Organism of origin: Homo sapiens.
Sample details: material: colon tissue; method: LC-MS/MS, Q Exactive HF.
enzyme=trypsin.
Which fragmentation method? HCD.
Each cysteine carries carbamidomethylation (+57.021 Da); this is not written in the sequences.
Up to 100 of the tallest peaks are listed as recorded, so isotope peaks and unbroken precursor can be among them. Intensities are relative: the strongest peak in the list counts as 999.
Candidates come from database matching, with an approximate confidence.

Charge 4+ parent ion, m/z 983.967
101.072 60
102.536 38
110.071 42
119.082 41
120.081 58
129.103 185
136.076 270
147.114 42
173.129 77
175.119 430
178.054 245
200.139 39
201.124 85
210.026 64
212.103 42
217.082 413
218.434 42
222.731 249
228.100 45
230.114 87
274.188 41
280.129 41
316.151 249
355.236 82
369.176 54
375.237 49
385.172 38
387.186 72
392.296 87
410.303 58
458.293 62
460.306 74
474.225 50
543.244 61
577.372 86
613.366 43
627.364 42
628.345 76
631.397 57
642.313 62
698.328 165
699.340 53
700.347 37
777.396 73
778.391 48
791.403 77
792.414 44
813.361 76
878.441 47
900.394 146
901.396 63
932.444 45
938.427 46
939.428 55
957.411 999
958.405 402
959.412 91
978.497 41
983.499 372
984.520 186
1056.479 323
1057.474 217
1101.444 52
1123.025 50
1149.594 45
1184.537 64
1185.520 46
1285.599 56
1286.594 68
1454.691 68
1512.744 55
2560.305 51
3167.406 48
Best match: SEVASSVFSSSSTQGVTNHAPLSGESLTQVGSDCYTVR selected as M+1 (confidence 0.85) / none of these (confidence 0.15)
Elemental formula: C163H259N47O64S
Calculated mass: 3930.8178 Da
From protein: Oxysterol-binding protein-related protein 11 (OSBPL11, Q9BXB4)
Location: 466-503
Neutral mass: 3931.839 Da (M+1 peak)
Fragment annotation:
- y1+, 175.119
- y2+, 274.188
- y3+, 375.237
- y5+, 698.328
- y6+, 813.361
- y7+, 900.394
- y8+, 957.411
- y9+, 1056.479
- y10+, 1184.537
- y11+, 1285.599
- b2+, 217.082
- b3+, 316.151
- b4+, 387.186
- b5+, 474.225
- b4-H2O+, 369.176
- b6-H2O+, 543.244
- b7-H2O+, 642.313
- b19-NH3++, 938.427
- internal VT-CO, 173.129
- internal VT, 201.124
- internal TQ-H2O, 212.103
- internal TQ, 230.114
- imm Q, 101.072
- imm H, 110.071
- imm F, 120.081
- imm Y, 136.076
- y7+ iso1, 901.396
- y9+ iso1, 1057.474
- y11+ iso1, 1286.594